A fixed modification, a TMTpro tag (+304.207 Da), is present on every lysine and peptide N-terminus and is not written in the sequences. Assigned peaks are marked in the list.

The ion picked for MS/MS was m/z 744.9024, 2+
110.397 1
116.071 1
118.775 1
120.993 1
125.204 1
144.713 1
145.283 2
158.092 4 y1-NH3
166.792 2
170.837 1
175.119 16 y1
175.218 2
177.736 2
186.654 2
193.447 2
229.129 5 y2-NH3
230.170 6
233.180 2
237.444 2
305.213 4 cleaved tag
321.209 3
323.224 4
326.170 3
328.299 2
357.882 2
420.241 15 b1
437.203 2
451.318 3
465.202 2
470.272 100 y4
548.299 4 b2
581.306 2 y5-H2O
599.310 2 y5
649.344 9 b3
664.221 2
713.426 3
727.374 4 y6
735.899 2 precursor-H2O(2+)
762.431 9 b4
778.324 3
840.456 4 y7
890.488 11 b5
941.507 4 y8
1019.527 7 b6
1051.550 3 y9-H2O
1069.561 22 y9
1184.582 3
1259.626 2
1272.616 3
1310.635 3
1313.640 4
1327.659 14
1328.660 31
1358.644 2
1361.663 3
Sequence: DQTLQEE[Dehydrated]LAR
Chance of being right: 0.85
Also possible: none close
Modifications: dehydration on E7; Calculated monoisotopic mass: 1487.7905 Da; Share of listed intensity explained: 66%; Protein match: Alpha-actinin-3 (Actn3, O88990); Species: Mus musculus; Observed mass: 1487.790 Da; Order taken from the database: E7-A9

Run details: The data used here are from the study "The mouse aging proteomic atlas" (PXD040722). Organism of origin: Mus musculus. Recorded for this sample: strain: C57BL/6J; genotype: wild type; mixed in run: ages 6, 15, 24 and 30 months. The protein sample was treated with trypsin for digestion. Data were collected on Orbitrap Fusion Lumos.